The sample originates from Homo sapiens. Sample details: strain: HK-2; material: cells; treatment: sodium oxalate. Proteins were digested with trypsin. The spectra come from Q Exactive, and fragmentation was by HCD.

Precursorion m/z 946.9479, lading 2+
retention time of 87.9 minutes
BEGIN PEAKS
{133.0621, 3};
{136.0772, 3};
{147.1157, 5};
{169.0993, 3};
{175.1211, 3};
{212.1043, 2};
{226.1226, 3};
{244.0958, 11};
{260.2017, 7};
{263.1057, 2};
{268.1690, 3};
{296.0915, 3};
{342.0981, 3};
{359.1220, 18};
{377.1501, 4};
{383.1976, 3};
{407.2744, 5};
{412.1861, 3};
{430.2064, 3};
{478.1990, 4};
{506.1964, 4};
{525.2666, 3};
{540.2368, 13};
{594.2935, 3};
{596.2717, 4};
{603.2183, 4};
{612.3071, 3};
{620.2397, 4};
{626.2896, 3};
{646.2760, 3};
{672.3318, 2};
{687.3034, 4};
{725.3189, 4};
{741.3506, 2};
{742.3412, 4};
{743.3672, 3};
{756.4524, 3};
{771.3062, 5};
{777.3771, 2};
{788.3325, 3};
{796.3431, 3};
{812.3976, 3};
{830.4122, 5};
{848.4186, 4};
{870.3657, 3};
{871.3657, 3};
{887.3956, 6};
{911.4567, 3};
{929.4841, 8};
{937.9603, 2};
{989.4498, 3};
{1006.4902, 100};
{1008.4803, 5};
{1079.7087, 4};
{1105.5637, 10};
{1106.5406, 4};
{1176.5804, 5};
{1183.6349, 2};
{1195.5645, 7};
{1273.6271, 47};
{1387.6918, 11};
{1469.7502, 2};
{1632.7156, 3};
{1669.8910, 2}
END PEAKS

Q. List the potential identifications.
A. DQDFNPAVPLAENFC[Carbamidomethyl]R (99%)

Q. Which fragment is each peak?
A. 169.0993 -> internal PA | 175.1211 -> y1 | 212.1043 -> internal NP | 244.0958 -> b2 | 263.1057 -> internal DF | 268.1690 -> internal PAV | 342.0981 -> b3-NH3 | 359.1220 -> b3 | 377.1501 -> internal DFN | 478.1990 -> a4 | 506.1964 -> b4 | 596.2717 -> y4 | 603.2183 -> b5-NH3 | 620.2397 -> b5 | 725.3189 -> y5 | 771.3062 -> b7-NH3 | 788.3325 -> b7 | 796.3431 -> y6 | 870.3657 -> b8-NH3 | 871.3657 -> b8-NH3 13C | 887.3956 -> b8 | 989.4498 -> y8-NH3 | 1006.4902 -> y8 | 1105.5637 -> y9 | 1176.5804 -> y10 | 1273.6271 -> y11 | 1387.6918 -> y12

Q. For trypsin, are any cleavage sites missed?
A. No missed sites.